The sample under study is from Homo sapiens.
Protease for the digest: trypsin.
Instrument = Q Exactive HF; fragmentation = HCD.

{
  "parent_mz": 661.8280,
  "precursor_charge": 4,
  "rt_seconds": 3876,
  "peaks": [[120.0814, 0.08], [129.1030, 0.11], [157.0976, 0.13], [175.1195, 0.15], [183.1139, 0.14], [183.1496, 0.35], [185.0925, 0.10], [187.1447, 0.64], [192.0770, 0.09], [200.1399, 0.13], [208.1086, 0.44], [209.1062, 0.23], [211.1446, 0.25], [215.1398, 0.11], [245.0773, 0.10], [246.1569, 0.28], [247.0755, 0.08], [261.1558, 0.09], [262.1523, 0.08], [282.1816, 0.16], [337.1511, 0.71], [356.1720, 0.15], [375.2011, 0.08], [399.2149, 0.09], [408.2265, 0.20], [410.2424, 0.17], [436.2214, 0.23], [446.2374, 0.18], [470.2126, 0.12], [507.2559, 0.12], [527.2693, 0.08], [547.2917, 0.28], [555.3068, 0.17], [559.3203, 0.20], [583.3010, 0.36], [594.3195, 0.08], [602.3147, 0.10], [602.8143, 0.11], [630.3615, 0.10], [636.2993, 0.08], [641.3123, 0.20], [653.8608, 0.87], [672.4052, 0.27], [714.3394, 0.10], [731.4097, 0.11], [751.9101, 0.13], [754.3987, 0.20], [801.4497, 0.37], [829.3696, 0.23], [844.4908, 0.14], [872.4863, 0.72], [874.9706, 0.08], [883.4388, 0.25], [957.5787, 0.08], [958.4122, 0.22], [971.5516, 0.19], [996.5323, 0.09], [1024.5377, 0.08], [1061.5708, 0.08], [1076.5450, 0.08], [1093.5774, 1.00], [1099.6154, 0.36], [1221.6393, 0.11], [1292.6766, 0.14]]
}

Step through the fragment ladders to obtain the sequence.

For the precursor at m/z 661.8280 in charge state 4+, the neutral mass is 2643.283 Da.

The y ladder begins at 19.018 (water plus a proton) and is read from the C-terminus:
y1 175.1195: +156.1017 = R
y2 262.1523: +87.0328 = S
y3 399.2149: +137.0626 = H
y4 527.2693: +128.0544 = Q
y5 641.3123: +114.0430 = N
y6 754.3987: +113.0864 = L/I
y7 883.4388: +129.0401 = E
y8 996.5323: +113.0935 = L/I
y9 1093.5774: +97.0451 = P
y10 1221.6393: +128.0619 = Q
y11 1292.6766: +71.0373 = A
Difference between MH+ and the last y ion: 1351.61 = unidentified residues

b series, read from the N-terminus, starting from a proton (1.007):
b2 209.1062: +208.0989 = a gap, perhaps A + H
b3 356.1720: +147.0658 = F
b(n) 470.2126: +114.0406 = tentatively N, or G + G
b(n) 583.3010: +113.0884 = L/I
b(n) 714.3394: +131.0384 = M
b(n) 829.3696: +115.0302 = D
b(n) 958.4122: +129.0426 = E

Across the two ladders, b 958.4122 to the complement of y 1292.6766: 394.21 = unidentified residues

Partial sequence: [208.0989 Da]F[114.0406 Da]LMDE[394.21 Da]AQPLELNQHSR. Any L could be I.

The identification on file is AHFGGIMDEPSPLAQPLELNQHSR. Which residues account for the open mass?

AH weighs 208.096, for the gap of 208.0989.
GG weighs 114.043, for the gap of 114.0406.
PSPL weighs 394.222, for the gap of 394.21.
Total: 2643.286 Da calculated, 2643.283 Da from the precursor.

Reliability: almost certain, 99%
Assigned peaks:
- F immonium, 120.0814
- y_1, 175.1195
- b_2, 209.1062
- y_2, 262.1523
- int PLA, 282.1816
- b_3, 356.1720
- int FGGI, 375.2011
- y_3, 399.2149
- int PLAQ, 410.2424
- b_5, 470.2126
- y_4, 527.2693
- y_9^2+, 547.2917
- a_6, 555.3068
- b_6, 583.3010
- y_10-18^2+, 602.3147
- y_10-17^2+, 602.8143
- y_5, 641.3123
- b_7, 714.3394
- y_13^2+, 751.9101
- y_6, 754.3987
- b_8, 829.3696
- y_7, 883.4388
- b_9, 958.4122
- y_8, 996.5323
- y_9-17, 1076.5450
- y_9, 1093.5774
- y_10, 1221.6393
- y_11, 1292.6766
Probable co-eluting peptide: TIQVENSHLILTGAGALNK, 3+, precursor 660.37. Ions: b_2 215.1398, y_2 261.1558, y_7 630.3615, y_8 731.4097, y_9 844.4908, y_10 957.5787